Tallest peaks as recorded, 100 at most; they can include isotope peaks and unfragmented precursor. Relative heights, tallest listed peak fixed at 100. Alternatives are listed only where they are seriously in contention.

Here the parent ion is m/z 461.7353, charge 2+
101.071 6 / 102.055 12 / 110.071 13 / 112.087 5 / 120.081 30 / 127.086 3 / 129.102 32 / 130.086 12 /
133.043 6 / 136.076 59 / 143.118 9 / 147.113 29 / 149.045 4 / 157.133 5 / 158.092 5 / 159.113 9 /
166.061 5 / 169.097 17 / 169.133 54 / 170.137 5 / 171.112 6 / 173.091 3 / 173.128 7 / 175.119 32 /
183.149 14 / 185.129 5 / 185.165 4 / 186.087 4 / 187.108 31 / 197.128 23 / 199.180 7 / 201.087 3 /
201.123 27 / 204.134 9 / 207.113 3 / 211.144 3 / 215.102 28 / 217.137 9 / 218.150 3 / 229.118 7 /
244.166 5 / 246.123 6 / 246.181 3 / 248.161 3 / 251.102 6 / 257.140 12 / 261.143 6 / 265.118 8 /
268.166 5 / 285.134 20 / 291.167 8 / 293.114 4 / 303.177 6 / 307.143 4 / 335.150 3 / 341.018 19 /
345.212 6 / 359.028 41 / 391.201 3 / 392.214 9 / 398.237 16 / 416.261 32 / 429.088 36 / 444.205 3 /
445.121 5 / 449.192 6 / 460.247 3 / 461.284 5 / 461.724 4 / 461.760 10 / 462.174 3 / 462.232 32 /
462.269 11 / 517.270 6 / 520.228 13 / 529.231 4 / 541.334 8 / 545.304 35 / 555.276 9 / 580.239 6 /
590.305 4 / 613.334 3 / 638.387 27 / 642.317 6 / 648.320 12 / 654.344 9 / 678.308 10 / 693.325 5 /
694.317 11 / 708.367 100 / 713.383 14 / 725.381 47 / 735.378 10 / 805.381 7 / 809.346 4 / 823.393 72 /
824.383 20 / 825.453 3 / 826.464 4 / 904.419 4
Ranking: {"VDYELQR": "secure, 99%"}
Elemental formula: C40H63N11O14 | Calculated monoisotopic mass: 921.4556 Da | Precursor error: +0.5 ppm | Share of listed intensity explained: 32% | Bonds covered: 6 of 6 | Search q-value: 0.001 | Precursor neutral mass: 921.456 Da | Order taken from the database: none
Explained peaks:
175.119 y1+
303.177 y2+
416.261 y3+
545.304 y4+
708.367 y5+
823.393 y6+
215.102 b2+
158.092 y1-NH3+
805.381 y6-H2O+
187.108 a2+
101.071 Q immonium
102.055 E immonium
112.087 R-NH3 immonium
136.076 Y immonium

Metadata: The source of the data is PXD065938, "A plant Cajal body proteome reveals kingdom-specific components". The sample material stems from Nicotiana benthamiana. Experimental condition: material: leaf nuclear fractions and isolated Cajal bodies; extract: fluorescence-activated sorted nuclei and particles, crosslink reversed; method: label-free, Orbitrap Exploris 480, top20 HCD; pooled peak list. Enzymatic digestion was performed using trypsin. The peak lists were processed by MaxQuant, which moves fragments of known charge to their 1+ m/z.